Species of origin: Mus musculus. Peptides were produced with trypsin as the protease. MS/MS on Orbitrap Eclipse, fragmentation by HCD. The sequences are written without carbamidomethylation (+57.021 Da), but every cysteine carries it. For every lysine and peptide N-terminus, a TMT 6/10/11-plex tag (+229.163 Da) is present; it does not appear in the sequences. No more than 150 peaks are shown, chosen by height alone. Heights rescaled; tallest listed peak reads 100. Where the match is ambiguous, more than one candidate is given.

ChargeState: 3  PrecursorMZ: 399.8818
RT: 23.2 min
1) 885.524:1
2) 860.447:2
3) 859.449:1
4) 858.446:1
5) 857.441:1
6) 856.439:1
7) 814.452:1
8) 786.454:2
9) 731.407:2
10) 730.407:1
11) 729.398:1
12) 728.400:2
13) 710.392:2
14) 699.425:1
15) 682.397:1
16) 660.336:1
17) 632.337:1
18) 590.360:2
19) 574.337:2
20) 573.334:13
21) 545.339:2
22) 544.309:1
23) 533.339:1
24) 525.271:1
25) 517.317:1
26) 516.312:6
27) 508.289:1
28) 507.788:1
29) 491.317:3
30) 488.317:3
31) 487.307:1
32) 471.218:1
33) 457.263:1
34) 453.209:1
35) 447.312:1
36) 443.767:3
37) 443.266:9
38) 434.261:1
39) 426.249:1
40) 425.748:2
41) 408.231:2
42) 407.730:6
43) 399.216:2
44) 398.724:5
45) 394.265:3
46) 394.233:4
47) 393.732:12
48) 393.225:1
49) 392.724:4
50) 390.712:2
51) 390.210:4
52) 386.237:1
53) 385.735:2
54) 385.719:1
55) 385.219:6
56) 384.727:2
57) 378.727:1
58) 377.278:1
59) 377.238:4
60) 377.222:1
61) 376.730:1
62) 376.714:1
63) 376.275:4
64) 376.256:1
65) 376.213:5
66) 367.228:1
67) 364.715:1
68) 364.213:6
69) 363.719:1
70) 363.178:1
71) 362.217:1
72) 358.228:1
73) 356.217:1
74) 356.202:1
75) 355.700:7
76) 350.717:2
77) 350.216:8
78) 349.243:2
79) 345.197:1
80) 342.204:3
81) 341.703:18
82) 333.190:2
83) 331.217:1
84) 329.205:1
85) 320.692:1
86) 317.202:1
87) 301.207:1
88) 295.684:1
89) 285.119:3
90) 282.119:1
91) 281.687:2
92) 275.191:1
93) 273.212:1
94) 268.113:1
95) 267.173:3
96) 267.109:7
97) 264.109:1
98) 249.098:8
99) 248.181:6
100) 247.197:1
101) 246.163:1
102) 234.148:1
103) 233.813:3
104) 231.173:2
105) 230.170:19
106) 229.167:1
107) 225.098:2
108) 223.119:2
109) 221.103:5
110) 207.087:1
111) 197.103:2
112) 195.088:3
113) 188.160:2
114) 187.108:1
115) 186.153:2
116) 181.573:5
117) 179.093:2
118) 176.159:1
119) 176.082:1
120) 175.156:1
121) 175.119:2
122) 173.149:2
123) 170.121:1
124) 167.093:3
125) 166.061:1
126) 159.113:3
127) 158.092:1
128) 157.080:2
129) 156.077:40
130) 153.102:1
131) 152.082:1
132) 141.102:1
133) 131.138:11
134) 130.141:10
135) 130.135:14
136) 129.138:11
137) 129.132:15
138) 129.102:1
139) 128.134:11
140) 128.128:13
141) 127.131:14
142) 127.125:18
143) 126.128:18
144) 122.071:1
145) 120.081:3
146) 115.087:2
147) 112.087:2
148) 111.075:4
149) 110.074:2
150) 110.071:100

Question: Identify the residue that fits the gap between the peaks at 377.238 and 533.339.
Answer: It works out to 156.101, which fits arginine (R) (residue mass 156.101).

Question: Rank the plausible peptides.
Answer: FRGHSVEH 0.99

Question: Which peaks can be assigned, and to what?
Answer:
ion	m/z
immonium H	110.071
y(1)	156.077
intact tag	230.170
reporter ion	126.128
reporter ion	127.125
reporter ion	129.132
reporter ion	127.131
reporter ion	130.135
b(3)-NH3	573.334
reporter ion	128.128
reporter ion	129.138
reporter ion	128.134
reporter ion	131.138
reporter ion	130.141
b(4)-NH3 2+	355.700
y(2)-H2O	267.109
b(4) 2+	364.213
b(5) 2+	407.730
b(2)-NH3	516.312
b(1)	377.238
immonium H iso1	111.075
int GH	195.088
b(2) 2+	267.173
int SV-CO	159.113
int GH-CO	167.093
y(2)	285.119
immonium F	120.081
a(1)	349.243
b(3)	590.360
b(3)-NH3 iso1	574.337
immonium R-NH3	112.087
int HS	225.098
b(5) 2+ iso1	408.231
y(1) iso1	157.080
b(4)-NH3	710.392
int HS-CO	197.103
intact tag iso1	231.173
a(5)	786.454
b(3) 2+	295.684
b(4) 2+ iso1	364.715
int GHS-H2O	264.109
b(2)	533.339
b(4)-NH3 2+ iso1	356.202
int SV	187.108
y(4)-H2O	453.209
int GHS	282.119
b(5)	814.452
int HS-H2O	207.087
b(6) 2+	457.263
y(2)-H2O iso1	268.113
b(2)-NH3 iso1	517.317
y(4)	471.218

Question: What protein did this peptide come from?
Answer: Heat shock 70 kDa protein 12A (Hspa12a, Q8K0U4), residues 416 to 423.

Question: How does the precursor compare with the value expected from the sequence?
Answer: We calculate m/z 399.8824, so the error is -1.5 ppm.